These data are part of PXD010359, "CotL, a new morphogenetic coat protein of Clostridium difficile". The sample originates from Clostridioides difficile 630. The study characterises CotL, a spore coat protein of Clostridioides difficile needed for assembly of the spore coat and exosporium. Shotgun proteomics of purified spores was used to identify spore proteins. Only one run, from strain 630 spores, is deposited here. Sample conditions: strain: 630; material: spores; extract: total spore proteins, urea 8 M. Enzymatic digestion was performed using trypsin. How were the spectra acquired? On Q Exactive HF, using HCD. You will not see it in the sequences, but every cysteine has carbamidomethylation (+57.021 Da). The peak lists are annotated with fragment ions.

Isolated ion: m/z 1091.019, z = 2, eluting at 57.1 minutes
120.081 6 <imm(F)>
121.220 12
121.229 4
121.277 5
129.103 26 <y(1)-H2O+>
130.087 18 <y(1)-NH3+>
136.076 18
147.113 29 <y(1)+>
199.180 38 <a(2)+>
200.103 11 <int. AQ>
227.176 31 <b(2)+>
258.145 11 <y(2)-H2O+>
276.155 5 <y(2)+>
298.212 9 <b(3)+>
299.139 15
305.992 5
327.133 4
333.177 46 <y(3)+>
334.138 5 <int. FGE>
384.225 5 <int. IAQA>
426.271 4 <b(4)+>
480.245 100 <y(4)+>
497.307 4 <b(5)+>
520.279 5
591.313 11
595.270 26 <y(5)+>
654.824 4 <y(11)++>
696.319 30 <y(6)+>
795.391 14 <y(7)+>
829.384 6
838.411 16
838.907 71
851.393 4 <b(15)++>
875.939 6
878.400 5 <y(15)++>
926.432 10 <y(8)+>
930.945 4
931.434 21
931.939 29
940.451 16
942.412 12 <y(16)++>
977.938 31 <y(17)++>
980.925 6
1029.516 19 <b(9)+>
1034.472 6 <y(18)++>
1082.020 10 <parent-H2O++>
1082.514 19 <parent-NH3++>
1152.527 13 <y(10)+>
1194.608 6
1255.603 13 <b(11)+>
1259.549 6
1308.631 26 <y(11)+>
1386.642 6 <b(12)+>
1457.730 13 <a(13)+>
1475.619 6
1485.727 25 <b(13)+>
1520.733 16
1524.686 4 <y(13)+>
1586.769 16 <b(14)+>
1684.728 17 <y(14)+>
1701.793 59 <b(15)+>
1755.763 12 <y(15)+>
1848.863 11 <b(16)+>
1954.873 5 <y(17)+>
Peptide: LIAQACTDRPEMVTDFGEK
Confidence: 0.99
PTMs: only the fixed ones
Formula: C92H149N25O32S2
Intensity explained: 73%
Backbone bonds with an ion: 16 of 18
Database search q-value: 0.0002
Source protein: Hydrolase (CD630_28640, Q183V0)
Position in protein: 146-164
Neutral mass: 2180.023 Da
Residues the ladder does not order: T7-D8, P10-E11